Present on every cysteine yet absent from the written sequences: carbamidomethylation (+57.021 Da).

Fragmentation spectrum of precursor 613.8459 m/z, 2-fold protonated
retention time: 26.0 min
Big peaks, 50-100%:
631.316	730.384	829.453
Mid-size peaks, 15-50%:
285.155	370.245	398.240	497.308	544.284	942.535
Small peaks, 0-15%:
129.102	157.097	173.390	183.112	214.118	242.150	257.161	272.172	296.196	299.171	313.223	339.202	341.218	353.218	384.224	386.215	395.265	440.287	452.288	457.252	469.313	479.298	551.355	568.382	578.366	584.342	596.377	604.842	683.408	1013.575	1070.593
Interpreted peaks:
  129.102 a2
  157.097 b2
  214.118 b3
  242.150 int GAL
  257.161 a4
  272.172 y2
  285.155 b4
  341.218 int VGAL
  370.245 a5
  386.215 y3
  398.240 b5
  457.252 y4
  469.313 a6
  479.298 b6-H2O
  497.308 b6
  544.284 y5
  568.382 a7
  578.366 b7-H2O
  596.377 b7
  604.842 precursor-H2O++
  631.316 y6
  683.408 b8
  730.384 y7
  829.453 y8
  942.535 y9
  1013.575 y10
  1070.593 y11
Candidate: GVGALVVSSANPR (99%)
Molecular formula: C52H91N17O17 | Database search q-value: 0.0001 | Source protein: DUF7507 domain-containing protein (FEAC_09300, A0A0D8FVB6) | Taxon: Ferrimicrobium acidiphilum | Observed mass: 1225.677 Da

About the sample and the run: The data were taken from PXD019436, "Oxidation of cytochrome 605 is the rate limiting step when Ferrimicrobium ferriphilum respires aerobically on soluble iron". Origin (species): Ferrimicrobium acidiphilum DSM 19497. Experimental condition: run type: fraction series; strain: DSM 19497; material: cells; fraction: basic reverse phase fraction 10. Digestion protease: trypsin. These are HCD spectra acquired on Orbitrap Fusion.